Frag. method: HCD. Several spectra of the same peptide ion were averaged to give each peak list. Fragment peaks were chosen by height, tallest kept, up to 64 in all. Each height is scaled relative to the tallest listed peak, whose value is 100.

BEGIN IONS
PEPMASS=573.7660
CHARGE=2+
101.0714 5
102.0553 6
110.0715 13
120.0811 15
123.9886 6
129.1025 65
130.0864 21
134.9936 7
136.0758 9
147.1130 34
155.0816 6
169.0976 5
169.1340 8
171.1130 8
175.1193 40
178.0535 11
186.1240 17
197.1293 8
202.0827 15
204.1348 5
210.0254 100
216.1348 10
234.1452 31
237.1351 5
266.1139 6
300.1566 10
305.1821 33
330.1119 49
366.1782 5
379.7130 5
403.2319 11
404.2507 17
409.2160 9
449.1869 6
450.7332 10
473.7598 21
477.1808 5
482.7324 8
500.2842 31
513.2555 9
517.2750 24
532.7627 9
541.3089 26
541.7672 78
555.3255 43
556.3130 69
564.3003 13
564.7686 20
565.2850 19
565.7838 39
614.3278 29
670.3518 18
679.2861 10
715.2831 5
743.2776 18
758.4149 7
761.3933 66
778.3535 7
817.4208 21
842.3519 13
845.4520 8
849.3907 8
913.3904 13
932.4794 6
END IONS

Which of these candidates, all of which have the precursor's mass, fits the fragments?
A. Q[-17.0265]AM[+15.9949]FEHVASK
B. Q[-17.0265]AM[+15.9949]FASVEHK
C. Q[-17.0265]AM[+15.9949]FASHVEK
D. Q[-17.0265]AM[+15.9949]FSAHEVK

A fits best. Counting the matched b and y ions gives 14 for A, 8 for B, 8 for C and 7 for D.

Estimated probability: 0.99
Assigned peaks: 102.0553 (immonium E); 110.0715 (immonium H); 120.0811 (immonium F); 129.1025 (y1-H2O); 130.0864 (y1-NH3); 147.1130 (y1); 155.0816 (a2); 216.1348 (y2-H2O); 234.1452 (y2); 266.1139 (b3-CH4SO); 305.1821 (y3); 330.1119 (b3); 366.1782 (EHV internal); 404.2507 (y4); 409.2160 (y7^2+); 449.1869 (a4); 450.7332 (y8-CH4SO^2+); 477.1808 (b4); 482.7324 (y8^2+); 541.3089 (y5); 541.7672 (p-CH4SO^2+); 670.3518 (y6); 679.2861 (b6-CH4SO); 715.2831 (a6); 743.2776 (b6); 778.3535 (b7-CH4SO); 817.4208 (y7); 842.3519 (b7); 849.3907 (b8-CH4SO); 913.3904 (b8)